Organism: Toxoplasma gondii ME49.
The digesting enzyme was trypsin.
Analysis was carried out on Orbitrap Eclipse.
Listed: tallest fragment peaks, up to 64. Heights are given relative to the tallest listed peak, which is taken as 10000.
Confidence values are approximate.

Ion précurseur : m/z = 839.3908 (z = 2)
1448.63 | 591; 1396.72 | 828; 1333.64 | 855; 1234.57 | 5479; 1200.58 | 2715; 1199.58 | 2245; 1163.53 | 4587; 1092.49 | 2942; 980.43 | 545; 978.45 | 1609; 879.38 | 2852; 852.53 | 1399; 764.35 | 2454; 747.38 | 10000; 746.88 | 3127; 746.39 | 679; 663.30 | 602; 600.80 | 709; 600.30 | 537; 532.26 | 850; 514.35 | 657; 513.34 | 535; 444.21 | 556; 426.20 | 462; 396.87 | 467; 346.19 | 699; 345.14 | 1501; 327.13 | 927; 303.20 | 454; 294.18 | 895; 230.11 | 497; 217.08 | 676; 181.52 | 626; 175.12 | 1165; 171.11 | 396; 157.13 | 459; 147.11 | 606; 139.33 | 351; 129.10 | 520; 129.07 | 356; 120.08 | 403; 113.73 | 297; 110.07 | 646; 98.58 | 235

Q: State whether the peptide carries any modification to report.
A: No modification to report.

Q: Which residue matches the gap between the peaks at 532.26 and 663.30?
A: The observed gap, 131.04, agrees with the residue mass of methionine (M), 131.04.

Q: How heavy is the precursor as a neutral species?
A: Neutral mass = 2 × (m/z − 1.00728) = 1676.767 Da.

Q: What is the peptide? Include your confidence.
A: GATDVAANVDTMWGNR
Est. probability: 99%
Next best: none found

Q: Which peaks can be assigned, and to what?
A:
  129.07 b(2)+
  171.11 internal VA
  175.12 y(1)+
  217.08 internal TD
  230.11 b(3)+
  327.13 b(4)-H2O+
  345.14 b(4)+
  346.19 y(3)+
  426.20 b(5)-H2O+
  444.21 b(5)+
  532.26 y(4)+
  663.30 y(5)+
  764.35 y(6)+
  879.38 y(7)+
  978.45 y(8)+
  1092.49 y(9)+
  1163.53 y(10)+
  1234.57 y(11)+
  1333.64 y(12)+

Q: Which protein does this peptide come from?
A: Alpha-galactosidase (TGME49_254880, S8FD94), residues 385 to 400.